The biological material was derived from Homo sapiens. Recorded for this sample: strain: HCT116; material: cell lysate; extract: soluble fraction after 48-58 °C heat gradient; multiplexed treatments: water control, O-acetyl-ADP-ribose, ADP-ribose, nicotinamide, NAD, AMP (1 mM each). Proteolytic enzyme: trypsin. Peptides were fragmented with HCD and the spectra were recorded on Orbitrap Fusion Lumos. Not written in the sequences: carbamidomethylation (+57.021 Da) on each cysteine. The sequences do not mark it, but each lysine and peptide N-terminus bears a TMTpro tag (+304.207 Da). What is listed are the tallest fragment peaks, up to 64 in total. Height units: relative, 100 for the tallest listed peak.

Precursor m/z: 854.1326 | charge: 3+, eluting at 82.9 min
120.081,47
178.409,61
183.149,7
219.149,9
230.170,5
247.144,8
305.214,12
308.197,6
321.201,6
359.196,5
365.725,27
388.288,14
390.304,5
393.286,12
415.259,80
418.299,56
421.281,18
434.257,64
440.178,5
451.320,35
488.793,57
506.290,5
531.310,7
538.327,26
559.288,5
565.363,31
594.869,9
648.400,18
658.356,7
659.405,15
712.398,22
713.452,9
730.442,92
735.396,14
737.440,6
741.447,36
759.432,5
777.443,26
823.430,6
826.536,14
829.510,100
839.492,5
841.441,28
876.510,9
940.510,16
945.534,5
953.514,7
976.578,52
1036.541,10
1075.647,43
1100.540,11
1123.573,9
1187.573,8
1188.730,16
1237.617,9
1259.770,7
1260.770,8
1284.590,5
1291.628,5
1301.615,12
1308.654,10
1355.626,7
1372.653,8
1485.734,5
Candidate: LPSGAVFVIANSCVEM(ox)NK
ID confidence: very high, 99%
Also possible: n/a
Calculated mass: 2559.3686 Da | Error: +2.9 ppm | Bond coverage: 15 of 17 | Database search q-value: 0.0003 | Protein match: N-acetylgalactosamine kinase (GALK2, Q01415) | Residues: 217-234 | Species: Homo sapiens | Observed mass: 2559.376 Da | Order not shown by the fragments: P2-G4
Peaks accounted for: b6 (829.510), b5 (730.442), b1 (418.299), b7 (976.578), immonium F (120.081), b8 (1075.647), y1 (451.320), y2 (565.363), y4 (841.441), y4-CH4SO (777.443), y3 (712.398), y3-CH4SO (648.400), b9 (1188.730), y5 (940.510), b4 (659.405), cleaved tag (305.214), y8 (1301.615), y6 (1100.540), y6-CH4SO (1036.541), y9-CH4SO (1308.654), y5-CH4SO (876.510), y7-CH4SO (1123.573), y8-CH4SO (1237.617), int. VF-CO (219.149), b10 13C (1260.770), y9 (1372.653), y7 (1187.573), int. VF (247.144), y9-NH3 (1355.626), b10 (1259.770), y4-H2O (823.430), int. PSGAVF (559.288), y10 (1485.734), y8-NH3 (1284.590), a1 (390.304)